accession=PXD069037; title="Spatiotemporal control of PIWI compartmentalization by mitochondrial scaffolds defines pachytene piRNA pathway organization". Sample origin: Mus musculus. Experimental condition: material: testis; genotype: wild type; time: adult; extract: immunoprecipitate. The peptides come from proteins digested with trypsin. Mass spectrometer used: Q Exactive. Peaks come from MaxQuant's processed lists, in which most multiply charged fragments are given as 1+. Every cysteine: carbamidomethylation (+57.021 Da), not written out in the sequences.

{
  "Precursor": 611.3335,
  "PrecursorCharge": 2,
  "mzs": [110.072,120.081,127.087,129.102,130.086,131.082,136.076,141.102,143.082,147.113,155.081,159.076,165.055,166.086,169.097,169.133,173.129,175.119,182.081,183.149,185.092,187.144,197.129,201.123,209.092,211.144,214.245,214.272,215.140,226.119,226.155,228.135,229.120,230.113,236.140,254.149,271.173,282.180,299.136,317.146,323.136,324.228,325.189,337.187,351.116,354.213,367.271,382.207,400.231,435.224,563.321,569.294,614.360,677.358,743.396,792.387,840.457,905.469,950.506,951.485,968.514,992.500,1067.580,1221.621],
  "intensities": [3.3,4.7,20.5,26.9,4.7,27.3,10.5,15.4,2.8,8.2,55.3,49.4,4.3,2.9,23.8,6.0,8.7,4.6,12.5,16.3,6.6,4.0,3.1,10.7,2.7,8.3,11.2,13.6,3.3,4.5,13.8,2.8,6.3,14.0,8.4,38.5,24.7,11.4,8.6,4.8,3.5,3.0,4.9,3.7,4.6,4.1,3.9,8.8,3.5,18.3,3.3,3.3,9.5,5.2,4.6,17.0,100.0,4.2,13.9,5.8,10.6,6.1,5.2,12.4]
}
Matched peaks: 175.12 (y1 +R); 400.23 (y3 +QP); 614.36 (y5 +TL); 743.40 (y6 +E); 840.46 (y7 +P); 968.51 (y8 +Q); 1067.58 (y9 +V); 155.08 (b2 +GP); 254.15 (b3 +V); 382.21 (b4 +Q); 951.49 (y8-NH3); 236.14 (b3-H2O); 127.09 (a2); 226.16 (a3); 354.21 (a4); 325.19 (internal-PVQ); 569.29 (internal-PETLQ)
Top hit: GPVQPETLQPR
Probability correct: 99%
Alternative assignments: nothing close
Formula: C53H88N16O17; Backbone bonds with an ion: 7 of 10; Species: Mus musculus; Measured neutral mass: 1220.652 Da; Residues the ladder does not order: G1-P2, T7-L8, Q9-P10